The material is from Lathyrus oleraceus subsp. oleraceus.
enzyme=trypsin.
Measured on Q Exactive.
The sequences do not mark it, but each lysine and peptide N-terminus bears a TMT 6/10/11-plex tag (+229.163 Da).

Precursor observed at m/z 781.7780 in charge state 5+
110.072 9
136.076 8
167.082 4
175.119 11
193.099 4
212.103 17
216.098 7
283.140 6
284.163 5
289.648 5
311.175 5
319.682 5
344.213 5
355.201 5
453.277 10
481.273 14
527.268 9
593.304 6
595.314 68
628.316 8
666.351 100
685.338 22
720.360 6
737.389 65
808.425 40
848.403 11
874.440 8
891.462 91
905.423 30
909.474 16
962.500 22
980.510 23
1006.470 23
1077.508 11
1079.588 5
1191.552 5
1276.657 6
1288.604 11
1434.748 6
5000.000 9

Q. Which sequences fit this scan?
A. NHNAAATAVNTLGQGQNHTTGTGGNPNATGYGTGGTHR
Est. probability: 99%
Other candidates: none

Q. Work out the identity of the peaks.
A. imm H 110.072, imm Y 136.076, y1 175.119, internal NP 212.103, internal NT 216.098, internal PNA 283.140, b3-17^2 289.648, b1 344.213, a2 453.277, b2 481.273, y5 527.268, b3 595.314, y6 628.316, b4 666.351, y7 685.338, b5-17 720.360, b5 737.389, b6 808.425, y8 848.403, b7-18 891.462, y9 905.423, b7 909.474, b8-18 962.500, b8 980.510, y10 1006.470, y11 1077.508, b9 1079.588, y12 1191.552, b11-18 1276.657, y13 1288.604

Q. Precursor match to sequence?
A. The mass error is -0.3 ppm, as the calculated m/z is 781.7782.

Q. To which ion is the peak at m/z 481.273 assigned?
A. m/z 481.273 is labelled b2, which refers to the first 2 residues (NH), charge 1+.